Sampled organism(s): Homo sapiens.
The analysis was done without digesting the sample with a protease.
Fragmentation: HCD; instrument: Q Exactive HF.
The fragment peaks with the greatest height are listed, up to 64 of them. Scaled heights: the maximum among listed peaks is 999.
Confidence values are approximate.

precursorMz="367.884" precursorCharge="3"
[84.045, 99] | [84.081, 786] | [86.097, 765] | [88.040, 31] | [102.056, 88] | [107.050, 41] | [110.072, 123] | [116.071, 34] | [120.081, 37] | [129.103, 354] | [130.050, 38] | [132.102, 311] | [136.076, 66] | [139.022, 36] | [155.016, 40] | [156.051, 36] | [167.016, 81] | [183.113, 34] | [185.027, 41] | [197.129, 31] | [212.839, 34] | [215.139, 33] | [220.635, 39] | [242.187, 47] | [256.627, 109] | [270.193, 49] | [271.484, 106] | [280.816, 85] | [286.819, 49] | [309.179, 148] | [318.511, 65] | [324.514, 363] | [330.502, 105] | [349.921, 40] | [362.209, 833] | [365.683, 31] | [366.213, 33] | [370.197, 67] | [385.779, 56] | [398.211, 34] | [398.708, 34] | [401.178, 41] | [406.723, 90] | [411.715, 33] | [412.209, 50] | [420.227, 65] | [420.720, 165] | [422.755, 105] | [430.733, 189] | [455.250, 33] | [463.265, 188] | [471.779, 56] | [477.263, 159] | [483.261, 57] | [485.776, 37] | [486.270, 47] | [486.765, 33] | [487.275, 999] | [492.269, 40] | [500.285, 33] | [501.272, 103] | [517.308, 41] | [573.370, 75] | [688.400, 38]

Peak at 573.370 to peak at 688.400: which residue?
The spacing of 115.030 matches aspartate (D), whose residue mass is 115.027.

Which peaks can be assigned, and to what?
y1 +L 132.102, y5 573.370, y6 +D 688.400, y7++ +R 422.755, y8++ +E 487.275, b8++ 485.776, b4-NH3++ 256.627, b6-NH3++ 370.197, b7-H2O++ 420.227, b7-NH3++ 420.720, b8-NH3++ 477.263, precursor-NH3+++ 362.209, TL-H2O internal 197.129, TL internal 215.139, ERD internal 401.178, immonium E-H2O 84.045, immonium K-NH3 84.081, immonium L/I 86.097, immonium D 88.040, immonium E 102.056

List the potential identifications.
* KERDARTLL, very strong